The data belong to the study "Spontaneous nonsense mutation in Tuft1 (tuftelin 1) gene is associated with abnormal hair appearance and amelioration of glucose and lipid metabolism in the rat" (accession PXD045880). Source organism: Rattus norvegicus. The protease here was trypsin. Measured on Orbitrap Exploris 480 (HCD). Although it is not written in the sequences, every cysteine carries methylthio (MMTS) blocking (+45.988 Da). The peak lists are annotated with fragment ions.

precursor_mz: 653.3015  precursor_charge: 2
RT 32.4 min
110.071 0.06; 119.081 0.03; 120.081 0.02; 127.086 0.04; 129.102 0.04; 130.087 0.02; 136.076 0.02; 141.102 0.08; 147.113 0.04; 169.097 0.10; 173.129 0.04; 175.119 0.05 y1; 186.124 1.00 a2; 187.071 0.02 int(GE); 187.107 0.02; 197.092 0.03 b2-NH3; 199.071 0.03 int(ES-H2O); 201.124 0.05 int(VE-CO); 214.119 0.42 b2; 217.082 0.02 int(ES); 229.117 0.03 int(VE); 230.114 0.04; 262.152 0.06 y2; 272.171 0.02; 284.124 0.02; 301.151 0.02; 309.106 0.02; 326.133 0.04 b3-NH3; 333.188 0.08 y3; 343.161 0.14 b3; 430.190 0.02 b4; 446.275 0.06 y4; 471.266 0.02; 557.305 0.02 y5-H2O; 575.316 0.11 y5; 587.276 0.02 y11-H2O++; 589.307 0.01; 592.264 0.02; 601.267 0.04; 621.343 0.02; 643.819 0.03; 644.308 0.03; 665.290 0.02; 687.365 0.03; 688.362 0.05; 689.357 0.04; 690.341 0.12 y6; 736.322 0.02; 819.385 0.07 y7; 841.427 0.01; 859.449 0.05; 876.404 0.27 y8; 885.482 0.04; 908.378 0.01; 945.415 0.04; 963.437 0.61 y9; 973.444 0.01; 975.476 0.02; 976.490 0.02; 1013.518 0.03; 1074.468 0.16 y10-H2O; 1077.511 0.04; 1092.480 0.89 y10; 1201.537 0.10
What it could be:
- NVESGEDELASR - 99%
Mods: none; Monoisotopic mass: 1304.5844 Da; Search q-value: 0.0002; Source protein: Serine/threonine-protein phosphatase PGAM5, mitochondrial (Pgam5, G3V9N1); Protein positions: 87-98; Organism: Rattus norvegicus; Residues the ladder does not order: N1-V2